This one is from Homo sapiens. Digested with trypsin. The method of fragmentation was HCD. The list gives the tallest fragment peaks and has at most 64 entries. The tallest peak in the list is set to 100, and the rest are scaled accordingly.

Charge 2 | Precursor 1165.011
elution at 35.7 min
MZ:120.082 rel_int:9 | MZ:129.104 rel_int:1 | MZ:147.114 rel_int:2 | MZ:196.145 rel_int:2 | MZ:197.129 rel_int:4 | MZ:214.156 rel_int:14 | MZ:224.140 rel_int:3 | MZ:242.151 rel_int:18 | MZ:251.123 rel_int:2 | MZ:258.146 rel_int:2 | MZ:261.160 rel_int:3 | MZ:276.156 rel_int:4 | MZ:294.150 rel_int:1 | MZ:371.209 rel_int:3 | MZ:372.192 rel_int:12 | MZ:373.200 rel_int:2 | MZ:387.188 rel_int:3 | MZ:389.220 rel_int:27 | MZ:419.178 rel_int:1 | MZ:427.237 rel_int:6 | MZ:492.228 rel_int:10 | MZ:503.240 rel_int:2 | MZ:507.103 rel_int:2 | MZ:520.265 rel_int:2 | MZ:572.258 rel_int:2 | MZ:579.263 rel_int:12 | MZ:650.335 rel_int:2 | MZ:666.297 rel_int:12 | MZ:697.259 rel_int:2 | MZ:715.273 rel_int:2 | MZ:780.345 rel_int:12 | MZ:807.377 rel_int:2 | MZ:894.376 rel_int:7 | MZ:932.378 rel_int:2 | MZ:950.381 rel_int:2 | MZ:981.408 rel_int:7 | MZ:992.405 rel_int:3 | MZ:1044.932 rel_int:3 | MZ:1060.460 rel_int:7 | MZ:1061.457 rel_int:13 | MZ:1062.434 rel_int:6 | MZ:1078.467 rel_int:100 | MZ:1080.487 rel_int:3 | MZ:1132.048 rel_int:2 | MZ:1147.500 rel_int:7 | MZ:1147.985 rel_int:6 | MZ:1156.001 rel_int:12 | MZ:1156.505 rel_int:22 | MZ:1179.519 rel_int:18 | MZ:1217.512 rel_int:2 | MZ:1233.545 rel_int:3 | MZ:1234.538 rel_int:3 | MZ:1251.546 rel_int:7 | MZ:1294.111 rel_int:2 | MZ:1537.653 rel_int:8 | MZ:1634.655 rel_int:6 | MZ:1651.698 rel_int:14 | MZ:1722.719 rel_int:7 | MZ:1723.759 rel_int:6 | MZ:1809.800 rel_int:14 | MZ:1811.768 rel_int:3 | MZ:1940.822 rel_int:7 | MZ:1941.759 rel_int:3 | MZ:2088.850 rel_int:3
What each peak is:
y1	147.11
y2	276.16
y4	492.23
y5	579.26
y6	666.30
y7	780.35
y8	894.38
y9	981.41
y10	1078.47
y11	1179.52
b3	372.19
b4	503.24
b11	1251.55
y1-H2O	129.10
y2-H2O	258.15
y3-H2O	387.19
y10-H2O	1060.46
y10-NH3	1061.46
y14-NH3	1537.65
y15-NH3	1651.70
y16-NH3	1722.72
y18-NH3	1940.82
b5-H2O	572.26
b11-H2O	1233.55
b11-NH3	1234.54
a2	197.13
precursor-H2O^2+	1156.00
precursor-NH3^2+	1156.51
int LF	261.16
F immonium	120.08
Putative IDs: {"[Gln->pyro-Glu]-QLFMSANNNFTPSNNSSSEEK": "very strong"}
Theoretical neutral mass: 2327.9965 Da | Matched intensity: 66% | From protein: Cell growth regulator with RING finger domain protein 1 (CGRRF1, Q99675) | Protein's organism: Homo sapiens | Observed mass: 2328.007 Da